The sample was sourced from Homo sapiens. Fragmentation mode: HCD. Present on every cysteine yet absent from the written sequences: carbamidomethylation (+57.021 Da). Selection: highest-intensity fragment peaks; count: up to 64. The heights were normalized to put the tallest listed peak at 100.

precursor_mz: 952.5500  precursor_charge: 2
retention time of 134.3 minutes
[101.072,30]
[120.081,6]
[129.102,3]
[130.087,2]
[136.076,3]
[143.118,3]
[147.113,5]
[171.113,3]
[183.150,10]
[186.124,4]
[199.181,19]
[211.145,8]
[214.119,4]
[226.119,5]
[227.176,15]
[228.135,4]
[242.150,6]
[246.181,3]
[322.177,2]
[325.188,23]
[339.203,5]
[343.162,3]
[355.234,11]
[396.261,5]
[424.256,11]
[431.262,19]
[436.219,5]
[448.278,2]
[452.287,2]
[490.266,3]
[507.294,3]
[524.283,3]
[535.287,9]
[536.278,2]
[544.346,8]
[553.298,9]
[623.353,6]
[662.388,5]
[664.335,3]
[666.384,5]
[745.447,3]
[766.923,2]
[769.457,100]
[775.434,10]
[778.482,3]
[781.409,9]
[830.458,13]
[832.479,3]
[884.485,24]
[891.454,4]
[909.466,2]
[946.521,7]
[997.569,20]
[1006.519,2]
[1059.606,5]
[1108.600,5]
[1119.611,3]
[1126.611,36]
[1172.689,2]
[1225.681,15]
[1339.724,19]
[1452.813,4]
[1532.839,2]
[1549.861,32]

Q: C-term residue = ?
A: Residue: lysine (K).

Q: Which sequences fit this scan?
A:
  LLQPLNVEIDPQIGQVK 99%

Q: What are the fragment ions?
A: 101.072 [imm(Q)] | 129.102 [y_1-H2O] | 130.087 [y_1-NH3] | 143.118 [internal-IG-CO] | 147.113 [y_1] | 171.113 [internal-IG] | 183.150 [internal-PL-CO] | 186.124 [internal-NV-CO] | 199.181 [a_2] | 211.145 [internal-PL] | 214.119 [internal-NV] | 226.119 [internal-QP] | 227.176 [b_2] | 228.135 [internal-LN] | 242.150 [internal-LQ] | 246.181 [y_2] | 325.188 [internal-PLN] | 339.203 [internal-LQP] | 343.162 [internal-NVE] | 355.234 [b_3] | 424.256 [internal-PLNV] | 431.262 [y_4] | 452.287 [b_4] | 524.283 [internal-PQIGQ] | 544.346 [y_5] | 553.298 [internal-PLNVE] | 623.353 [internal-PQIGQV] | 662.388 [b_6-NH3] | 666.384 [internal-PLNVEI] | 766.923 [y_14-NH3 2+] | 769.457 [y_7] | 775.434 [y_14 2+] | 778.482 [b_7] | 830.458 [y_15-H2O 2+] | 884.485 [y_8] | 997.569 [y_9] | 1108.600 [y_10-H2O] | 1126.611 [y_10] | 1225.681 [y_11] | 1339.724 [y_12] | 1452.813 [y_13] | 1532.839 [y_14-NH3] | 1549.861 [y_14]

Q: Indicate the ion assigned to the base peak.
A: The peak at m/z 769.457 belongs to y_7, i.e. the last 7 residues (PQIGQVK), charge 1+.